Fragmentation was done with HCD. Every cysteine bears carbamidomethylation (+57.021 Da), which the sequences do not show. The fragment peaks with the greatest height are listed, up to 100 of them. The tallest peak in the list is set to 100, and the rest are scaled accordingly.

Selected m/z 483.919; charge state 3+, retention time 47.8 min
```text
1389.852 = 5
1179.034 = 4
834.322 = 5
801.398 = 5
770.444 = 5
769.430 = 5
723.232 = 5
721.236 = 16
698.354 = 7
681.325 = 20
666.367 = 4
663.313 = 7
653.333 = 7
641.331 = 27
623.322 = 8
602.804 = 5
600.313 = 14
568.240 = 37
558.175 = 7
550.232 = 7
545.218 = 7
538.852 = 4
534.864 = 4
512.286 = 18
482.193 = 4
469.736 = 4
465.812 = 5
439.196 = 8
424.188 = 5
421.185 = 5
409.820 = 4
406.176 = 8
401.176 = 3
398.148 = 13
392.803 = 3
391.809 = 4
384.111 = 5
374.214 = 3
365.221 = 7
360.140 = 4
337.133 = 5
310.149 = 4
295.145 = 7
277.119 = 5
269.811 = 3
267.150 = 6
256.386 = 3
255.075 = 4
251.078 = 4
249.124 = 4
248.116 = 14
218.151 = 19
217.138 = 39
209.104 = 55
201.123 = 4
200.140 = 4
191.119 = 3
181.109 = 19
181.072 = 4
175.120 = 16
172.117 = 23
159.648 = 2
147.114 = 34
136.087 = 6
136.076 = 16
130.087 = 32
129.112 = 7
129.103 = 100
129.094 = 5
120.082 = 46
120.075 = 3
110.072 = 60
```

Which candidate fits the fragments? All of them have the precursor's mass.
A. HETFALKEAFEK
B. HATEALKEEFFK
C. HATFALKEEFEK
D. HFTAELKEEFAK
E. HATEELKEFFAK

Choice E, HATEELKEFFAK. Counting the matched b and y ions gives 1 for A, 5 for B, 5 for C, 3 for D and 11 for E.

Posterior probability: 0.99
Peak assignments: 129.103 -> y1-H2O, 110.072 -> imm(H), 209.104 -> b2, 120.082 -> imm(F), 568.240 -> b5, 147.114 -> y1, 130.087 -> y1-NH3, 641.331 -> y5, 681.325 -> b6, 218.151 -> y2, 181.109 -> a2, 512.286 -> y4, 406.176 -> internal-EFF-H2O, 623.322 -> y5-H2O, 439.196 -> b4, 550.232 -> b5-H2O, 663.313 -> b6-H2O, 365.221 -> y3, 295.145 -> internal-FF, 653.333 -> a6, 267.150 -> internal-FF-CO, 424.188 -> internal-EFF, 769.430 -> y6, 421.185 -> b4-H2O, 277.119 -> internal-EF, 469.736 -> b8^2, 249.124 -> internal-EF-CO, 200.140 -> y2-H2O, 360.140 -> internal-TEE, 201.123 -> y2-NH3